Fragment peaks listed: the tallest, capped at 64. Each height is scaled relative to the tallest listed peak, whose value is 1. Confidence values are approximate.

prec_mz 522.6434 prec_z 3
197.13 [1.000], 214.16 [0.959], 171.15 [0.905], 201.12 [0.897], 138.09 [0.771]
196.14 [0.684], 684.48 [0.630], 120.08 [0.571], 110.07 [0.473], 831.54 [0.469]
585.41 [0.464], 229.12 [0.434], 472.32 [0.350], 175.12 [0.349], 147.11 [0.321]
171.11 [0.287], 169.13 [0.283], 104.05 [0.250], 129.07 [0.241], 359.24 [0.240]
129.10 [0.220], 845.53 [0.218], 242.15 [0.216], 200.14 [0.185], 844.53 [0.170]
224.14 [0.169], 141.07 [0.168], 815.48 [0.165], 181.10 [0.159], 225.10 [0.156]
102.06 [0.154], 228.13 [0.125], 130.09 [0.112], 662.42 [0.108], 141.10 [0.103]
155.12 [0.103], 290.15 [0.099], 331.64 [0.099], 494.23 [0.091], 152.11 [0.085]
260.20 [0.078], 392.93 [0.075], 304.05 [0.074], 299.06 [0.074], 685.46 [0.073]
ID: QLPTASHFVLILAR
Probability: 0.99
Alternative assignments: none
PTMs: none
Elemental formula: C73H120N20O18
Mass error: -0.4 ppm
Share of listed intensity explained: 36%
Cleavages seen: 7 of 13
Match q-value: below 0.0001
From protein: Putative NAD(P)H nitroreductase YfkO (yfkO, O34475)
Taxon: Bacillus subtilis
Residues the ladder does not order: Q1-L2, P3-H7, L12-A13
Fragment assignments:
197.13 [1.000] none, 214.16 [0.959] a2+, 171.15 [0.905] none, 201.12 [0.897] none, 138.09 [0.771] none
196.14 [0.684] none, 684.48 [0.630] y6+, 120.08 [0.571] F immonium, 110.07 [0.473] H immonium, 831.54 [0.469] y7+
585.41 [0.464] y5+, 229.12 [0.434] none, 472.32 [0.350] y4+, 175.12 [0.349] y1+, 147.11 [0.321] none
171.11 [0.287] none, 169.13 [0.283] none, 104.05 [0.250] none, 129.07 [0.241] none, 359.24 [0.240] y3+
129.10 [0.220] none, 845.53 [0.218] none, 242.15 [0.216] b2+, 200.14 [0.185] none, 844.53 [0.170] none
224.14 [0.169] b2-H2O+, 141.07 [0.168] none, 815.48 [0.165] none, 181.10 [0.159] none, 225.10 [0.156] none
102.06 [0.154] none, 228.13 [0.125] none, 130.09 [0.112] none, 662.42 [0.108] none, 141.10 [0.103] none
155.12 [0.103] none, 290.15 [0.099] none, 331.64 [0.099] none, 494.23 [0.091] int. PTASH, 152.11 [0.085] none
260.20 [0.078] none, 392.93 [0.075] none, 304.05 [0.074] none, 299.06 [0.074] none, 685.46 [0.073] none

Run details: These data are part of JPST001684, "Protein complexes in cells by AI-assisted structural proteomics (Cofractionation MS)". Species of origin: Bacillus subtilis subsp. subtilis str. 168. Recorded for this sample: strain: 168. Digested with trypsin. The experiment used Q Exactive as its mass spectrometer.